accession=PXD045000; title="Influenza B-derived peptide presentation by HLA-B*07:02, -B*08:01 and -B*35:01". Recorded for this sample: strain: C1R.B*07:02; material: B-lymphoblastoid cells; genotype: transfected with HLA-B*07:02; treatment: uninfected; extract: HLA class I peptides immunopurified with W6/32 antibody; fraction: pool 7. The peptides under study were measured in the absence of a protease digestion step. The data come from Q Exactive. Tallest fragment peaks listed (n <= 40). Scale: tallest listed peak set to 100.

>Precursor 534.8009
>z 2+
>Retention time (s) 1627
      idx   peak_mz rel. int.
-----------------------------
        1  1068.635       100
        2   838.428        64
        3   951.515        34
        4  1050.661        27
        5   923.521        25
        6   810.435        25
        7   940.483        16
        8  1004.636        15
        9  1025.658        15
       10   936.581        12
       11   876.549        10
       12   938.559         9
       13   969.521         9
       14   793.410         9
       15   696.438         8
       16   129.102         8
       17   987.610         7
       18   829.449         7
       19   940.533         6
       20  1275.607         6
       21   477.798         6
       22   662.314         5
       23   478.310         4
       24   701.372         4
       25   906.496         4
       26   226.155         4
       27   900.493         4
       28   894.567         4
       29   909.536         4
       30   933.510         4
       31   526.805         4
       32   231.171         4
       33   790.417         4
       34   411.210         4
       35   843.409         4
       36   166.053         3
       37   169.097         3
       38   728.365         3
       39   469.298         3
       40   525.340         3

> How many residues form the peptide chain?
Residues: 9.

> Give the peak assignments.
- 231.171: y2
- 226.155: b2
- 701.372: b6
- 838.428: b7
- 951.515: b8
- 411.210: b7-NH3++
- 933.510: b8-H2O
- 810.435: a7
- 923.521: a8

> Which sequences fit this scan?
KPRDGFHLV
Posterior probability: 0.99

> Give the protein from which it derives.
E3 ubiquitin-protein ligase RNF213 (RNF213, Q63HN8), residues 4538 to 4546.